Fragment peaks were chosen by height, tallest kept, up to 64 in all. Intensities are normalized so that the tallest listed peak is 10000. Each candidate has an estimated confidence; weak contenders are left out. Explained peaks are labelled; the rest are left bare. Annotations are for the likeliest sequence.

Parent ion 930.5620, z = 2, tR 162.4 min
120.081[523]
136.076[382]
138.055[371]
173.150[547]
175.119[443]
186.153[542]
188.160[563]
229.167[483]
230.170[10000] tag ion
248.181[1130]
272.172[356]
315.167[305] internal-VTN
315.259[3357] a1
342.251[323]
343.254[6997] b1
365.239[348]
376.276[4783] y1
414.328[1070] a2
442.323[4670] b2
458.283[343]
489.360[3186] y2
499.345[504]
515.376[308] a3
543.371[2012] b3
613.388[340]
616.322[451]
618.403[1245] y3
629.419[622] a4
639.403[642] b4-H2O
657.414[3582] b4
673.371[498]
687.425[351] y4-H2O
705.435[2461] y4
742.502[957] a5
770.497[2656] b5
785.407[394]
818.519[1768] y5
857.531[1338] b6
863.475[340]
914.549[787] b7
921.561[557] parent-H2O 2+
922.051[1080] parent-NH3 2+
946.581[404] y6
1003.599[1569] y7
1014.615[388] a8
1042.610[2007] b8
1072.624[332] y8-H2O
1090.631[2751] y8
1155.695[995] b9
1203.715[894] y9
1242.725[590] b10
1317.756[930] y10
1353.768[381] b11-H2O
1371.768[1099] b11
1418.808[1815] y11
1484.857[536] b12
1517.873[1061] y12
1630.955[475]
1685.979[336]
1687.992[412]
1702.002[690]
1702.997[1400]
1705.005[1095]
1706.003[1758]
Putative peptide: [TMT6plex]-LVTNLSGQLSELK[TMT6plex] (confidence 0.99)
Molecular formula: C77[13C]8H148N18[15N]2O25
Precursor mass error: -2.1 ppm
Explained intensity: 82%
Bonds covered: 12 of 12
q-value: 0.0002
From protein: Inositol 1,4,5-trisphosphate-gated calcium channel ITPR1 (ITPR1, Q14643)
Residues: 2716-2728
Order not fixed by the main ion series: none

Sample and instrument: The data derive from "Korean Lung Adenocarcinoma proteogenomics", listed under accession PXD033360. The origin of the sample is Homo sapiens. Cleaved with trypsin. Acquisition: HCD on Q Exactive.